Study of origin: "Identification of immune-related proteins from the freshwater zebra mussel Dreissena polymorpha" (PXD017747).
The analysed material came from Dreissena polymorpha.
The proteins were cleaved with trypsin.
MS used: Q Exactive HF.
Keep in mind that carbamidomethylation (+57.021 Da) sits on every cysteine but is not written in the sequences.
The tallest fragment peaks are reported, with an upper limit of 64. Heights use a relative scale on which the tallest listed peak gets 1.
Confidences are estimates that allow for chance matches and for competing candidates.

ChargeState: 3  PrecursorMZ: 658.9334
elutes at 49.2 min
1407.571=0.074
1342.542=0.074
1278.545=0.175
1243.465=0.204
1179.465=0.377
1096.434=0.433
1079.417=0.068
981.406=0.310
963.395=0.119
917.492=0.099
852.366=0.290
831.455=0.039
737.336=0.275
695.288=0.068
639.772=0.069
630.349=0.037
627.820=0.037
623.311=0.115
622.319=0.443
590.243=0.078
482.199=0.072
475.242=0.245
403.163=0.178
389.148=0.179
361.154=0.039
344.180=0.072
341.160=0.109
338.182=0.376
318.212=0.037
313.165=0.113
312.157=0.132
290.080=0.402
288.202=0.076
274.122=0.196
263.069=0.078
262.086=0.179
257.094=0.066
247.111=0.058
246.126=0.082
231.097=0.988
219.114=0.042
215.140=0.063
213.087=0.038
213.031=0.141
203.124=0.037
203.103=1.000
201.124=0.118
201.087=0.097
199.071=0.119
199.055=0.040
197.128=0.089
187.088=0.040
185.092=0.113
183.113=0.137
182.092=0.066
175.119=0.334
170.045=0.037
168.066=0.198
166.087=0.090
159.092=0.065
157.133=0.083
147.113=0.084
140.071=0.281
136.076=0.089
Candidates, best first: {"TELCEVM(+15.99)DEDDFHYR": "99%"}
PTMs: oxidation on M7 | Theoretical neutral mass: 1973.7771 Da | Bond coverage: 11 of 14 | Observed mass: 1973.778 Da
Fragment matches:
1407.571=0.074 [?]
1342.542=0.074 [y10]
1278.545=0.175 [y10-CH4SO]
1243.465=0.204 [y9]
1179.465=0.377 [y9-CH4SO]
1096.434=0.433 [y8]
1079.417=0.068 [?]
981.406=0.310 [y7]
963.395=0.119 [y7-H2O]
917.492=0.099 [?]
852.366=0.290 [y6]
831.455=0.039 [?]
737.336=0.275 [y5]
695.288=0.068 [?]
639.772=0.069 [?]
630.349=0.037 [?]
627.820=0.037 [?]
623.311=0.115 [?]
622.319=0.443 [?]
590.243=0.078 [?]
482.199=0.072 [y7-H2O²⁺]
475.242=0.245 [y3]
403.163=0.178 [internal ELC]
389.148=0.179 [internal CEV]
361.154=0.039 [?]
344.180=0.072 [b3]
341.160=0.109 [?]
338.182=0.376 [y2]
318.212=0.037 [?]
313.165=0.113 [?]
312.157=0.132 [?]
290.080=0.402 [internal CE]
288.202=0.076 [?]
274.122=0.196 [internal LC]
263.069=0.078 [internal M(+15.99)D]
262.086=0.179 [internal CE-CO]
257.094=0.066 [?]
247.111=0.058 [internal VM(+15.99)]
246.126=0.082 [internal LC-CO]
231.097=0.988 [b2]
219.114=0.042 [internal VM(+15.99)-CO]
215.140=0.063 [?]
213.087=0.038 [b2-H2O]
213.031=0.141 [?]
203.124=0.037 [?]
203.103=1.000 [a2]
201.124=0.118 [?]
201.087=0.097 [?]
199.071=0.119 [?]
199.055=0.040 [?]
197.128=0.089 [?]
187.088=0.040 [?]
185.092=0.113 [?]
183.113=0.137 [?]
182.092=0.066 [?]
175.119=0.334 [y1]
170.045=0.037 [?]
168.066=0.198 [?]
166.087=0.090 [?]
159.092=0.065 [?]
157.133=0.083 [?]
147.113=0.084 [?]
140.071=0.281 [?]
136.076=0.089 [Y immonium]